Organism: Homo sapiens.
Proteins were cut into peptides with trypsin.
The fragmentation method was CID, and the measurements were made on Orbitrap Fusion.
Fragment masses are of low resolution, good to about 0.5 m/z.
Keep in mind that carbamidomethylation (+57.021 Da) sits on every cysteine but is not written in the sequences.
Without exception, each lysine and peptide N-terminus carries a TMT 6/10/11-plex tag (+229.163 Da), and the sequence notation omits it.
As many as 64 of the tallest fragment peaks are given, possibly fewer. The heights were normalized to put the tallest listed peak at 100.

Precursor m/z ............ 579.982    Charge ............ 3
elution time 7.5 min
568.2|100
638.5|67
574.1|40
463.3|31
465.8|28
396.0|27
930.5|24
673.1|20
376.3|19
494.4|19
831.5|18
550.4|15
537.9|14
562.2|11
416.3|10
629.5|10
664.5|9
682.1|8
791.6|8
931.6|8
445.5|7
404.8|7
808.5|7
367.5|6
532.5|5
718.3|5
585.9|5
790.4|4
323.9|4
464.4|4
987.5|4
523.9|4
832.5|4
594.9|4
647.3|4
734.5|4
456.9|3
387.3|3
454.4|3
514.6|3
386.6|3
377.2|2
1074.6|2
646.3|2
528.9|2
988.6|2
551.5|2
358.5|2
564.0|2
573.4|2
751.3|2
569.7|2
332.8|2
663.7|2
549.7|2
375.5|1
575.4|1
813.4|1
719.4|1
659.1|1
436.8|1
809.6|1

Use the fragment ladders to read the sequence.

Since the precursor at m/z 579.982 has charge 3+, its neutral mass is 1736.924 Da.

The y ions, taken from the C-terminus, build up from water plus a proton (19.018):
y1 376.3: +357.3 = K(+229.16)
y2 463.3: +87.0 = S
y3 550.4: +87.1 = S
y4 664.5: +114.1 = N
y6 808.5: +144.0 = a gap that fits G + S (order open)
From: last y ion; to: whole peptide (MH+); difference: 929.4 = an open gap

Stepping through the b ions from the N-terminus, beginning from a proton (1.007):
b ion 718.3: +717.3 = a gap that fits K(+229.16) + M, after taking off the terminal +229.16 (order open)
b ion 831.5: +113.2 = L/I
b ion 930.5: +99.0 = V
b ion 987.5: +57.0 = G
b ion 1074.6: +87.1 = S

That gives <gap 717.3>LVGSNSSK; these steps do not settle the rest. L stands for leucine or isoleucine, which have the same mass.

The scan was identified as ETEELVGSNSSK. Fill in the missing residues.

(tmt)-ETEE accounts for the 717.3 gap (calc. 717.338).
Total: 1736.920 Da calculated, 1736.924 Da from the precursor.

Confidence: 0.99
Annotated peaks: 376.3 = y1, 377.2 = y1 13C, 404.8 = y6++, 416.3 = b5++, 454.4 = y7++, 463.3 = y2, 464.4 = y2 13C, 465.8 = b6++, 494.4 = b7++, 528.9 = b8-H2O++, 537.9 = b8++, 550.4 = y3, 551.5 = y3 13C, 574.1 = parent-H2O+++, 585.9 = b9-H2O++, 594.9 = b9++, 629.5 = b10-H2O++, 638.5 = b10++, 646.3 = y4-H2O, 647.3 = y4-NH3, 664.5 = y4, 673.1 = b11-H2O++, 682.1 = b11++ or y11-NH3++, 718.3 = b4, 719.4 = b4 13C, 734.5 = y5-NH3, 790.4 = y6-H2O, 808.5 = y6, 809.6 = y6 13C, 831.5 = b5, 832.5 = b5 13C, 930.5 = b6, 931.6 = b6 13C, 987.5 = b7, 988.6 = b7 13C, 1074.6 = b8